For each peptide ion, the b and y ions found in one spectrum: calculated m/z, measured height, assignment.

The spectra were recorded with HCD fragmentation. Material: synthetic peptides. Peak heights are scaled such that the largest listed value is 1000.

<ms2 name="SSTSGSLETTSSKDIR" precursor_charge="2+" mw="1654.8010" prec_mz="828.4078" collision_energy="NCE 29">
<data>
  <peak mz="175.119" ab="98" ion="y1"/>
  <peak mz="288.203" ab="1000" ion="y2"/>
  <peak mz="403.230" ab="88" ion="y3"/>
  <peak mz="507.205" ab="55" ion="b6"/>
  <peak mz="618.357" ab="85" ion="y5"/>
  <peak mz="618.825" ab="88" ion="y11++"/>
  <peak mz="620.289" ab="45" ion="b7"/>
  <peak mz="647.336" ab="95" ion="y12++"/>
  <peak mz="690.852" ab="212" ion="y13++"/>
  <peak mz="705.389" ab="165" ion="y6"/>
  <peak mz="741.376" ab="259" ion="y14++"/>
  <peak mz="749.331" ab="90" ion="b8"/>
  <peak mz="784.892" ab="65" ion="y15++"/>
  <peak mz="806.437" ab="298" ion="y7"/>
  <peak mz="907.484" ab="492" ion="y8"/>
  <peak mz="1036.527" ab="559" ion="y9"/>
  <peak mz="1149.611" ab="343" ion="y10"/>
  <peak mz="1236.643" ab="162" ion="y11"/>
  <peak mz="1293.664" ab="218" ion="y12"/>
  <peak mz="1368.613" ab="349" ion="b14"/>
  <peak mz="1380.697" ab="138" ion="y13"/>
  <peak mz="1481.697" ab="84" ion="b15"/>
  <peak mz="1481.744" ab="84" ion="y14"/>
</data>
</ms2>

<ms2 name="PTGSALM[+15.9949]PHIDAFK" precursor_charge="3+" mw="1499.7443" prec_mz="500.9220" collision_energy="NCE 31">
<data>
  <peak mz="147.113" ab="173" ion="y1"/>
  <peak mz="199.108" ab="188" ion="b2"/>
  <peak mz="256.129" ab="19" ion="b3"/>
  <peak mz="294.181" ab="81" ion="y2"/>
  <peak mz="343.161" ab="22" ion="b4"/>
  <peak mz="365.218" ab="133" ion="y3"/>
  <peak mz="365.698" ab="44" ion="y6++"/>
  <peak mz="414.224" ab="132" ion="y7++"/>
  <peak mz="454.718" ab="43" ion="b9++"/>
  <peak mz="480.245" ab="142" ion="y4"/>
  <peak mz="487.742" ab="71" ion="y8++"/>
  <peak mz="511.260" ab="18" ion="b10++"/>
  <peak mz="527.282" ab="146" ion="b6"/>
  <peak mz="544.284" ab="66" ion="y9++"/>
  <peak mz="568.774" ab="109" ion="b11++"/>
  <peak mz="579.802" ab="66" ion="y10++"/>
  <peak mz="593.329" ab="114" ion="y5"/>
  <peak mz="604.292" ab="82" ion="b12++"/>
  <peak mz="623.318" ab="96" ion="y11++"/>
  <peak mz="651.829" ab="277" ion="y12++"/>
  <peak mz="674.318" ab="26" ion="b7"/>
  <peak mz="702.353" ab="314" ion="y13++"/>
  <peak mz="730.388" ab="135" ion="y6"/>
  <peak mz="827.441" ab="1000" ion="y7"/>
  <peak mz="974.476" ab="167" ion="y8"/>
  <peak mz="1087.560" ab="73" ion="y9"/>
  <peak mz="1158.598" ab="20" ion="y10"/>
  <peak mz="1245.630" ab="15" ion="y11"/>
</data>
</ms2>

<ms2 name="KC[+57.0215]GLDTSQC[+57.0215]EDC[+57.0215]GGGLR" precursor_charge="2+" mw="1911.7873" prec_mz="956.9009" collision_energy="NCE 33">
<data>
  <peak mz="175.119" ab="237" ion="y1"/>
  <peak mz="289.133" ab="223" ion="b2"/>
  <peak mz="574.265" ab="309" ion="b5"/>
  <peak mz="619.298" ab="1000" ion="y6"/>
  <peak mz="734.325" ab="319" ion="y7"/>
  <peak mz="762.345" ab="187" ion="b7"/>
  <peak mz="892.853" ab="247" ion="y16++"/>
  <peak mz="1023.398" ab="631" ion="y9"/>
  <peak mz="1238.489" ab="650" ion="y11"/>
  <peak mz="1339.536" ab="889" ion="y12"/>
  <peak mz="1454.534" ab="314" ion="b12"/>
  <peak mz="1454.563" ab="314" ion="y13"/>
  <peak mz="1624.669" ab="233" ion="y15"/>
</data>
</ms2>

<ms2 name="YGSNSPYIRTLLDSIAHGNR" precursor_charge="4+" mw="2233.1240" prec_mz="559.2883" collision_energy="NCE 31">
<data>
  <peak mz="175.119" ab="170" ion="y1"/>
  <peak mz="221.092" ab="478" ion="b2"/>
  <peak mz="242.125" ab="225" ion="y4++"/>
  <peak mz="277.643" ab="177" ion="y5++"/>
  <peak mz="308.124" ab="90" ion="b3"/>
  <peak mz="346.183" ab="231" ion="y3"/>
  <peak mz="377.701" ab="271" ion="y7++"/>
  <peak mz="435.215" ab="74" ion="y8++"/>
  <peak mz="483.242" ab="496" ion="y4"/>
  <peak mz="491.757" ab="143" ion="y9++"/>
  <peak mz="543.634" ab="90" ion="y14+++"/>
  <peak mz="548.299" ab="88" ion="y10++"/>
  <peak mz="554.279" ab="604" ion="y5"/>
  <peak mz="575.985" ab="1000" ion="y15+++"/>
  <peak mz="604.995" ab="462" ion="y16+++"/>
  <peak mz="643.010" ab="460" ion="y17+++"/>
  <peak mz="667.363" ab="123" ion="y6"/>
  <peak mz="672.020" ab="649" ion="y18+++"/>
  <peak mz="676.873" ab="93" ion="y12++"/>
  <peak mz="691.027" ab="804" ion="y19+++"/>
  <peak mz="754.395" ab="237" ion="y7"/>
  <peak mz="863.473" ab="704" ion="y15++"/>
  <peak mz="869.422" ab="168" ion="y8"/>
  <peak mz="906.989" ab="221" ion="y16++"/>
</data>
</ms2>